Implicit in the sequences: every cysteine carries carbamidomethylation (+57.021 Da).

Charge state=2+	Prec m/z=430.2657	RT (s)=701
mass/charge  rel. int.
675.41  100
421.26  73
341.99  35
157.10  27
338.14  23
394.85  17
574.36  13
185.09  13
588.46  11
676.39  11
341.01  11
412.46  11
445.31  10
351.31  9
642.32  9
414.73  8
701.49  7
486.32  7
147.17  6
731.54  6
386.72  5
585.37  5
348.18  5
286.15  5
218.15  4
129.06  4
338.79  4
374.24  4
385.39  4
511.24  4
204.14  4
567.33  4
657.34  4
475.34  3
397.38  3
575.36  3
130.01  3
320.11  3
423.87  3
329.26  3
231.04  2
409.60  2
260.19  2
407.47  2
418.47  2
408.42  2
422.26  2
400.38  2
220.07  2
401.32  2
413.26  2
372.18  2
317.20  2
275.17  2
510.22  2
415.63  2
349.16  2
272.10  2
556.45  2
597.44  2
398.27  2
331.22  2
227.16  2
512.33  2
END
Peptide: AITEAVKK
Estimated confidence: very high, 99%
Runners-up: -
Mods: none; Elemental formula: C38H70N10O12; Calculated monoisotopic mass: 858.5175 Da; Mass error: -0.7 ppm; Cleavages seen: 7 of 7; From protein: Putative pyridoxal phosphate-dependent acyltransferase (SAV0550, P60121); Residues: 282-289; Protein's organism: Staphylococcus aureus; Neutral mass: 858.517 Da; Order taken from the database: none
Matched peaks:
mz,ion
129.06,y1-H2O+
147.17,y1+
157.10,a2+
185.09,b2+
275.17,y2+
286.15,b3+
338.14,y6++
374.24,y3+
394.85,y7++
421.26,precursor-H2O++
445.31,y4+
486.32,b5+
556.45,y5-H2O+
567.33,b6-H2O+
574.36,y5+
575.36,y5+ 13C
585.37,b6+
657.34,y6-H2O+
675.41,y6+
676.39,y6+ 13C

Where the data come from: The origin of the sample is Staphylococcus aureus subsp. aureus str. Newman. Protease: trypsin. Note that fragmentation was by CID. Expect fragment mass errors of up to 0.5 m/z.